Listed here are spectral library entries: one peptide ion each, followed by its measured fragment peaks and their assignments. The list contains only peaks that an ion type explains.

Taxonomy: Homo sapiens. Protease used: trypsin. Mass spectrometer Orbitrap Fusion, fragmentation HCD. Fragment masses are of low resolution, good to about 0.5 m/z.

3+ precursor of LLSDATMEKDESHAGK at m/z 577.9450
110.2   32 <imm. H>
199.3   418 <a2>
204.2   49 <y2>
227.2   76 <b2>
251.1   96 <b5^2+>
275.3   43 <y3>
412.3   49 <y4>
481.4   40 <y5-H2O>
499.4   40 <y5>
566.6   34 <y10^2+>
617.0   130 <y11^2+>
628.4   42 <y6>
652.2   166 <b12-H2O^2+ or y12^2+>
710.1   92 <y13^2+>
743.5   93 <y7>
744.7   205 <y14-H2O^2+>
753.7   999 <y14^2+>
810.2   299 <y15^2+>
871.6   67 <y8>
1000.6   60 <y9>
1001.6   34 <y9 13C>
1131.7   41 <y10>
Confidence: 99%